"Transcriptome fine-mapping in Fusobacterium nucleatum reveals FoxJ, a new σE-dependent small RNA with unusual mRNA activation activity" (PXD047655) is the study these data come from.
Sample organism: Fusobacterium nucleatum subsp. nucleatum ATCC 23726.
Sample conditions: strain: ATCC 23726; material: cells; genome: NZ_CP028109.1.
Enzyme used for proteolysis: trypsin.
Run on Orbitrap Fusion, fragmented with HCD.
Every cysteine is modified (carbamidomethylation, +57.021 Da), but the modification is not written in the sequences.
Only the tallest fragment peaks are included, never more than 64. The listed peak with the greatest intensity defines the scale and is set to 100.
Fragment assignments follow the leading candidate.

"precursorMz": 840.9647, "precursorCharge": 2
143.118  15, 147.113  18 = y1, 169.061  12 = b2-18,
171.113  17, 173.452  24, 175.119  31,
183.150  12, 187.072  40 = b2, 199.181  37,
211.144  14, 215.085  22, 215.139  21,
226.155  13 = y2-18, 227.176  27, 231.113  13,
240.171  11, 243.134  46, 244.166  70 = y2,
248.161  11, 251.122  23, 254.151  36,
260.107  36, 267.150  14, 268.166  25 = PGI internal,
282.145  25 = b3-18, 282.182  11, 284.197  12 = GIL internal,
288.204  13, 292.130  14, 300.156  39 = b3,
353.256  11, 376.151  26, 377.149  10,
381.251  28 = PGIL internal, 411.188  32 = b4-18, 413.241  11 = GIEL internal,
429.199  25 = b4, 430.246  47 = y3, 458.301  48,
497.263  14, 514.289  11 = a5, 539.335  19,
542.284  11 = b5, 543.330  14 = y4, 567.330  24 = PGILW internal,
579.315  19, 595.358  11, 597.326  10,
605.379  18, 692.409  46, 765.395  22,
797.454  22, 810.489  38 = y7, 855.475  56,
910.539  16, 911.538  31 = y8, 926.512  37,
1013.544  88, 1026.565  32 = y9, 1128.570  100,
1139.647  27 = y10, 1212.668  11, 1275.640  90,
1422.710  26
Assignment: EGIELLDTPGILWPK
ID confidence: 99%
Could also be: none found
Molecular formula: C79H125N17O23 | Calculated monoisotopic mass: 1679.9134 Da | Precursor error: +0.8 ppm | Explained intensity: 34% | Backbone bonds with an ion: 11 of 14 | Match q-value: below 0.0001 | Protein: Ribosome biogenesis GTPase A (ylqF, D5RD51) | Location: 170-184 | Observed mass: 1679.915 Da
Probable second peptide in the scan: GAMFFDSAYSFGIIR [z=2] - 175.119 = y1; 260.107 = b3; 288.204 = y2; 605.379 = y5; 692.409 = y6; 855.475 = y7; 926.512 = y8; 1013.544 = y9; 1128.570 = y10; 1275.640 = y11; 1422.710 = y12